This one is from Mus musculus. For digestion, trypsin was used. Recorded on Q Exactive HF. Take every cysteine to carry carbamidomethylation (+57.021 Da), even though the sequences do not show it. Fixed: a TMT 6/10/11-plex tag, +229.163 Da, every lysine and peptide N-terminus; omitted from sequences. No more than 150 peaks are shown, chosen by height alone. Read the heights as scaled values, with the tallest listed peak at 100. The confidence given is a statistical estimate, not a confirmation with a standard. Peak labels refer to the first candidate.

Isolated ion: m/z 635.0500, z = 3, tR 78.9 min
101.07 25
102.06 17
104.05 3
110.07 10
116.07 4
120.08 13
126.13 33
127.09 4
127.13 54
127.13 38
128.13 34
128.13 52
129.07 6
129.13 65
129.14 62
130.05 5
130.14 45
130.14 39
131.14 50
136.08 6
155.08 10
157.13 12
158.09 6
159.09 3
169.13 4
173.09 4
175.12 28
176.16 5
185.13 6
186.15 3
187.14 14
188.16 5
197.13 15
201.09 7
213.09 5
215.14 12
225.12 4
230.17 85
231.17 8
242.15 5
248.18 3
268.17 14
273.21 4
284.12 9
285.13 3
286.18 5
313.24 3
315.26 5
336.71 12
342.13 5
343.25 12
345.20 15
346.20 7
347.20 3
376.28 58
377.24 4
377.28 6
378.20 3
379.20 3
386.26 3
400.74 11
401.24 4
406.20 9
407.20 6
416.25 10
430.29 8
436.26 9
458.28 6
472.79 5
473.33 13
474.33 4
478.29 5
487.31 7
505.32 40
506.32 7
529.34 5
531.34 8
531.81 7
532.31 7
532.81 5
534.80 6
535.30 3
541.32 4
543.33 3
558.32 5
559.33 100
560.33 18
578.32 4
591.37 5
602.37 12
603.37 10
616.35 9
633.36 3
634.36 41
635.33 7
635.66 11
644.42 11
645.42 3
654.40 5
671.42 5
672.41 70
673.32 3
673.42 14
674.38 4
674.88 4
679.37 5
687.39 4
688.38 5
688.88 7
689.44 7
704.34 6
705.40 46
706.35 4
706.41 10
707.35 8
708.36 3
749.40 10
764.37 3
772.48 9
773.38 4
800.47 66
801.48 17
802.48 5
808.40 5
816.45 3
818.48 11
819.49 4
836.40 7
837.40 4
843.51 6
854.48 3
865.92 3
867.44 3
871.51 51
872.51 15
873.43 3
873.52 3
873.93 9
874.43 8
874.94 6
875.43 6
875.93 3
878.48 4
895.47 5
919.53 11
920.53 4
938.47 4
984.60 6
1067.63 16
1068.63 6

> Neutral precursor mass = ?
Evaluating 3 × (m/z − 1.00728) gives 1902.128 Da.

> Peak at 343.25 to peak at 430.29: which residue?
The gap comes to 87.04. The residue that fits is serine (S), residue mass 87.03.

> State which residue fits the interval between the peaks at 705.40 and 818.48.
Taking the difference yields 113.08, in agreement with leucine or isoleucine (L/I), residue mass 113.08.

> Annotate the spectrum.
376.28 (y1); 505.32 (y2); 705.40 (y4); 818.48 (y5); 919.53 (y6); 343.25 (b1); 430.29 (b2); 559.33 (b3); 672.41 (b4); 800.47 (b5); 871.51 (b6); 984.60 (b7); 487.31 (y2-H2O); 616.35 (y3-H2O); 687.39 (y4-H2O); 400.74 (y5-H2O^2); 543.33 (y8-H2O^2); 541.32 (b3-H2O); 654.40 (b4-H2O); 854.48 (b6-NH3); 1067.63 (b8-H2O); 315.26 (a1); 531.34 (a3); 644.42 (a4); 772.48 (a5); 843.51 (a6); 157.13 (internal-AL-CO); 173.09 (internal-AE-CO); 185.13 (internal-AL); 187.14 (internal-LT-CO); 197.13 (internal-LT-H2O); 201.09 (internal-AE); 215.14 (internal-LT); 242.15 (internal-IQ); 268.17 (internal-ALT-H2O); 286.18 (internal-ALT); 101.07 (Q immonium); 102.06 (E immonium); 230.17 (tag ion); 126.13 (tag reporter); 127.13 (tag reporter); 127.13 (tag reporter); 128.13 (tag reporter); 128.13 (tag reporter); 129.13 (tag reporter); 129.14 (tag reporter); 130.14 (tag reporter); 130.14 (tag reporter); 131.14 (tag reporter); 231.17 (tag ion M+1); 377.28 (y1 M+1); 401.24 (y5-H2O^2 M+1); 506.32 (y2 M+1); 560.33 (b3 M+1); 645.42 (a4 M+1); 673.42 (b4 M+1); 706.41 (y4 M+1); 801.48 (b5 M+1); 802.48 (b5 M+2); 819.49 (y5 M+1); 872.51 (b6 M+1); 873.52 (b6 M+2); 920.53 (y6 M+1); 1068.63 (b8-H2O M+1)

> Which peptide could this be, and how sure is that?
* LSEIQALTLAEEK: 90%

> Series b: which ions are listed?
b1, b2, b3, b4, b5, b6 and b7.

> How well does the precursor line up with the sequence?
Calculated m/z: 635.0433; error: +10.6 ppm.

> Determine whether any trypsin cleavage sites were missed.
No missed cleavages.

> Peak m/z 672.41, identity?
What appears at m/z 672.41 is b4, namely the first 4 residues (LSEI), charge 1+.